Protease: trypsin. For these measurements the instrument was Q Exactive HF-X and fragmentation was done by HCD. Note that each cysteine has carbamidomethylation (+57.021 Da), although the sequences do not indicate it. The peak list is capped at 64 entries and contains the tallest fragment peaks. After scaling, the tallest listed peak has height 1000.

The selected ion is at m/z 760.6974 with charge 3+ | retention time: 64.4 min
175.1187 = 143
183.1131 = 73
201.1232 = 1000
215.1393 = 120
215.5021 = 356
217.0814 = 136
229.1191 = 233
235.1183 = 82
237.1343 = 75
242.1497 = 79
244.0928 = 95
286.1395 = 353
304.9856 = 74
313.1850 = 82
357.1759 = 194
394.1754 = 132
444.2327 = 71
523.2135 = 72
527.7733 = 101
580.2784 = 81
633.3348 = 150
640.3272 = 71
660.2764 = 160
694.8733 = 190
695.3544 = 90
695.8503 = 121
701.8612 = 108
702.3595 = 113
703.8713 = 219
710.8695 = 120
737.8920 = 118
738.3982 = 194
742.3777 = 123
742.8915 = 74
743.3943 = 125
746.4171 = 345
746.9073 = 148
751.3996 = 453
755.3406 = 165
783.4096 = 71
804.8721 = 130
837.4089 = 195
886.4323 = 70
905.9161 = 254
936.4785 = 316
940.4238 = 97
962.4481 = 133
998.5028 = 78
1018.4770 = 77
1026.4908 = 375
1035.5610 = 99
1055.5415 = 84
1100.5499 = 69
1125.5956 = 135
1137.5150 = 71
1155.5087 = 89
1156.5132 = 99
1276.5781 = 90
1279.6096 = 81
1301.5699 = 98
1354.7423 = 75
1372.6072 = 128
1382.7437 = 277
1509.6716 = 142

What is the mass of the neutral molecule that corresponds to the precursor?
In daltons, 2279.070, from (m/z − 1.00728) × 3.

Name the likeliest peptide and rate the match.
DIGALAMVHAENGDLIHECSK (99%)

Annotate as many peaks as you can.
201.1232 (a(2)); 229.1191 (b(2)); 242.1497 (internal IGA); 286.1395 (b(3)); 313.1850 (internal GALA); 357.1759 (b(4)); 394.1754 (y(3)); 523.2135 (y(4)); 660.2764 (y(5)); 755.3406 (y(13)++); 804.8721 (y(14)++); 886.4323 (y(7)); 905.9161 (y(16)++); 962.4481 (y(17)++); 1026.4908 (y(19)++); 1155.5087 (y(10)-NH3); 1156.5132 (y(10)-NH3 isotope); 1279.6096 (b(13)); 1301.5699 (y(11)); 1372.6072 (y(12)); 1509.6716 (y(13))

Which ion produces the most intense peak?
m/z 201.1232 is due to a(2), that is, the first 2 residues (DI), charge 1+, minus CO.